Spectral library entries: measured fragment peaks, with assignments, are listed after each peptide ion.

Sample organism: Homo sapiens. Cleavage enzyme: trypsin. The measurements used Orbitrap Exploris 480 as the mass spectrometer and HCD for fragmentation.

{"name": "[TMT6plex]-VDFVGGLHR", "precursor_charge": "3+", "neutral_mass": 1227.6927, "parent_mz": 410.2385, "peak_mz": [110.071, 112.086, 120.081, 136.076, 155.093, 156.077, 156.592, 158.093, 175.119, 175.136, 230.171, 241.645, 252.145, 278.127, 295.149, 301.246, 312.178, 329.241, 337.199, 343.253, 365.194, 372.281, 376.276, 382.219, 390.576, 425.261, 444.265, 465.250, 479.270, 482.285, 487.308, 489.353, 505.323, 522.278, 539.304, 563.340, 591.333, 591.450, 618.393, 638.375], "relInt": [18, 2, 36, 2, 2, 2, 2, 4, 17, 2, 13, 2, 6, 2, 7, 4, 8, 5, 4, 2, 4, 3, 6, 2, 2, 3, 100, 2, 2, 7, 2, 1, 2, 6, 55, 17, 39, 2, 2, 4], "ann": ["imm. H", "imm. R-NH3", "imm. F", "", "", "", "y2++", "y1-NH3", "y1", "", "tag ion", "y4++", "", "", "y2-NH3", "a1", "y2", "b1", "", "", "int(GGLH)", "", "", "", "", "y3", "b2", "", "", "y4", "", "", "", "y5-NH3", "y5", "a3", "b3", "", "", "y6"]}
Est. probability: 0.99

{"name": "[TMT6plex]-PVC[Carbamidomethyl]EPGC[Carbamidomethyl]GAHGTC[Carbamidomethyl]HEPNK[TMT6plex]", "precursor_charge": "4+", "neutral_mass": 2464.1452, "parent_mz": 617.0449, "peak_mz": [110.071, 133.043, 173.150, 175.120, 230.170, 248.182, 294.191, 376.276, 426.291, 447.313, 473.294, 490.321, 495.313, 504.201, 574.921, 582.652, 585.840, 586.328, 587.373, 600.394, 608.339, 612.342, 612.592, 647.795, 654.818, 673.410, 687.367, 698.403, 715.365, 726.831, 727.336, 758.395, 758.895, 764.088, 792.851, 806.849, 869.438, 876.394, 1086.482, 1157.532], "relInt": [94, 20, 5, 9, 66, 42, 15, 48, 29, 7, 7, 29, 9, 5, 7, 7, 37, 31, 100, 12, 6, 23, 18, 7, 11, 31, 11, 6, 47, 6, 8, 6, 8, 7, 11, 14, 10, 6, 6, 10], "ann": ["imm. H", "imm. C(cam)", "", "", "tag ion", "", "y3++", "y1", "b2", "", "y2-NH3", "y2", "", "", "", "", "", "b3", "y3", "", "", "", "", "b10++", "y9++", "", "a4", "y4-H2O", "b4", "b12++", "b12++ iso1", "", "", "", "", "b13++", "b6", "", "b8", "b9"]}
Est. probability: 0.99